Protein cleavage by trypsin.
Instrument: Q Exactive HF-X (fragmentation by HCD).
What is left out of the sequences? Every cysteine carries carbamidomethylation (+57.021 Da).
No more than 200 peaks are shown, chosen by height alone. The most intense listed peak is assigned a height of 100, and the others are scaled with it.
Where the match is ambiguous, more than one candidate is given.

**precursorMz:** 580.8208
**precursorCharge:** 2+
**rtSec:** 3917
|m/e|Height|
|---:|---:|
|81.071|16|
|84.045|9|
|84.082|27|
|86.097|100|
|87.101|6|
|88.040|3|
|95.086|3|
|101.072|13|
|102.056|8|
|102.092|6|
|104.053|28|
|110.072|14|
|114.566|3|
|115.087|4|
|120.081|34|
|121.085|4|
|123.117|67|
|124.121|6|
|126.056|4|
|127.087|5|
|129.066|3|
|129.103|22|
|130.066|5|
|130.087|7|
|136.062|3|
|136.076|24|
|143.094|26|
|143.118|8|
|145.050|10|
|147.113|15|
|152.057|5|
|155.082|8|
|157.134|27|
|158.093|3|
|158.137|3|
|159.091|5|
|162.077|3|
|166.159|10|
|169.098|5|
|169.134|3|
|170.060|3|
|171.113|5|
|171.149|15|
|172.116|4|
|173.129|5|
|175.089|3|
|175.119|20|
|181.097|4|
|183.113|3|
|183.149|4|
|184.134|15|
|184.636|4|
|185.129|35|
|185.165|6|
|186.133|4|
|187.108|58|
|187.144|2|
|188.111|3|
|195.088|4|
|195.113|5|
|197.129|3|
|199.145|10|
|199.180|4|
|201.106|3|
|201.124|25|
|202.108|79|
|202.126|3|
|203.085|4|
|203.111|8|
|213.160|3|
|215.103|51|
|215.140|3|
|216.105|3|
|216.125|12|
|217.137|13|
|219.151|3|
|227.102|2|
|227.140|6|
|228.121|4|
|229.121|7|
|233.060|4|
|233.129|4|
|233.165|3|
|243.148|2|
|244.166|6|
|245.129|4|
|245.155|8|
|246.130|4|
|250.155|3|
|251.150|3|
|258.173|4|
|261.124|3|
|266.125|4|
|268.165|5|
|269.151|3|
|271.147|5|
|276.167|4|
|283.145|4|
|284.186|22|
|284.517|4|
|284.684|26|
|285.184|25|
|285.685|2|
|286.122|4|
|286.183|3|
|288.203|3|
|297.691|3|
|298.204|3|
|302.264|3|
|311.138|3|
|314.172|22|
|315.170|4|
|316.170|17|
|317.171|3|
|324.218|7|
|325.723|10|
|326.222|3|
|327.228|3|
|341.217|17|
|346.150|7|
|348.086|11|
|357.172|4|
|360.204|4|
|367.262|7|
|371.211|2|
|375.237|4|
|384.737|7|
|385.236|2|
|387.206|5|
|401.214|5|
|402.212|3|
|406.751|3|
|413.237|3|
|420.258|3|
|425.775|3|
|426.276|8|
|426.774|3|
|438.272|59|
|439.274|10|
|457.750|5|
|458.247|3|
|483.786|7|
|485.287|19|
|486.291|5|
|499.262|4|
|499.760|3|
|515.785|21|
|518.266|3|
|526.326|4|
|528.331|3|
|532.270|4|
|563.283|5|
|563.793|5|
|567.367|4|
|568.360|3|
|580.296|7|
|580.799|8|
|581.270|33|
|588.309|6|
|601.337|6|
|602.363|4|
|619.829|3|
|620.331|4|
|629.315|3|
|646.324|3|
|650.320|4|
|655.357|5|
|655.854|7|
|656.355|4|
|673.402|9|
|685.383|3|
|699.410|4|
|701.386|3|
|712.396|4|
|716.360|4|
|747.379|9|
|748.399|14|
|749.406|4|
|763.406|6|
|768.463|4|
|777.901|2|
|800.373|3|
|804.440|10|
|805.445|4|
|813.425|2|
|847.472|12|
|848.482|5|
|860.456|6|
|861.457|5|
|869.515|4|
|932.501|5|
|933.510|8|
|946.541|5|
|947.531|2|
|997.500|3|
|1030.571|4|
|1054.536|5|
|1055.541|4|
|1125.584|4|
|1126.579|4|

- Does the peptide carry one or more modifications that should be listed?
  No, nothing to report.

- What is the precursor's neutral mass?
  Computed: 1159.627 Da. Method: (m/z − 1.00728) × 2.

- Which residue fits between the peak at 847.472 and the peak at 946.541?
  Between the peaks lies a gap of 99.069, matching valine (V), for which the residue mass is 99.068.

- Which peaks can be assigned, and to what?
  147.11	y1
244.17	y2
341.22	y3
438.27	y4
601.34	y5
748.40	y6
847.47	y7
946.54	y8
215.10	b2
314.17	b3
413.24	b4
129.10	y1-H2O
130.09	y1-NH3
227.14	y2-NH3
420.26	y4-H2O
88.04	a1
187.11	a2
84.08	imm K-NH3
120.08	imm F
136.08	imm Y
121.09	imm F isotope
188.11	a2 isotope
216.11	b2 isotope
439.27	y4 isotope
749.41	y6 isotope
848.48	y7 isotope

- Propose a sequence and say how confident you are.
  DVVVFYPPPK [99%]
Further peaks fit a co-eluting peptide: DLQMANISLR, 2+, precursor 580.81. Ions: y1 175.12, b2 229.12, y2 288.20, y3 375.24, y5 602.36, y6 673.40, y7 804.44, y8 932.50